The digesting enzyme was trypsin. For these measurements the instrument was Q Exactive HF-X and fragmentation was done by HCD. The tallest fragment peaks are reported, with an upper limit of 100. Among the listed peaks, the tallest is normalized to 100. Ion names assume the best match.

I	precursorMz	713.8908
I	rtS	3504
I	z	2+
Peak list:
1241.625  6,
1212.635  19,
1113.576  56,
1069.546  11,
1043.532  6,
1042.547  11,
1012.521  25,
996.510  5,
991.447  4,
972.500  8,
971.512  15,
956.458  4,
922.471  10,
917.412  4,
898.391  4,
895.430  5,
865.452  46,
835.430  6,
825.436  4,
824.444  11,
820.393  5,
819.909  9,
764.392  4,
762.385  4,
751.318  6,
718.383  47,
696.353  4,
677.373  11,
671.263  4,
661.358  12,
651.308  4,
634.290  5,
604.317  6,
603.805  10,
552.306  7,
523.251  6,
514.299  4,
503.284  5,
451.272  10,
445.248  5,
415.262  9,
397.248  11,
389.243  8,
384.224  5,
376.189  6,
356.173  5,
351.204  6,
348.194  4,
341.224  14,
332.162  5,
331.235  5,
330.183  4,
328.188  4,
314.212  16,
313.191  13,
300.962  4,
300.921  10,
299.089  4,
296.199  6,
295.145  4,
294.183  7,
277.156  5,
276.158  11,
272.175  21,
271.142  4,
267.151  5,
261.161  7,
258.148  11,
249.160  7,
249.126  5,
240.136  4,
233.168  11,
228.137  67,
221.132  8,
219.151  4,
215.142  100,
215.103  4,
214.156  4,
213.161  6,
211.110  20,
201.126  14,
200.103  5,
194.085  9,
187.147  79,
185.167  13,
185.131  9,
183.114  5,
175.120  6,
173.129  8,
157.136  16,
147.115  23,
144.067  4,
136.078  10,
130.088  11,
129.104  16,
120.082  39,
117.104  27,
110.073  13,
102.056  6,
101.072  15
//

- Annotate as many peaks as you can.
  y1 +K = 147.12, y3 +LA = 331.24, y5 +GD = 503.28, y7 +GT = 661.36, y8 +G = 718.38, y9 +F = 865.45, y10 +F = 1012.52, y11 +T = 1113.58, y12 +V = 1212.64, b2 +TL = 215.14, b3 +V = 314.21, b4 +T = 415.26, y1-18 = 129.10, y1-17 = 130.09, y2-17 = 201.13, b3-18 = 296.20, b4-18 = 397.25, a2 = 187.15, internal-LA-28 = 157.14, internal-LA = 185.13, internal-LV-28 = 185.17, internal-LV = 213.16, internal-TF-28 = 221.13, internal-TF = 249.13, internal-FF-28 = 267.15, internal-FF = 295.15, internal-VTF-18 = 330.18, internal-VTF = 348.19, Imm-F = 120.08

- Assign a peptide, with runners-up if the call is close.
  1) TLVTFFGGTGDLAK (99%)

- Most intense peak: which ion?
  It is b2 at m/z 215.142: the first 2 residues (TL), charge 1+.

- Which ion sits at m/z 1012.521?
  The signal at m/z 1012.521 corresponds to y10, namely the last 10 residues (FFGGTGDLAK), charge 1+.

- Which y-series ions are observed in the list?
  y1, y3, y5, y7, y8, y9, y10, y11 and y12.

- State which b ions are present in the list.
  b2, b3 and b4.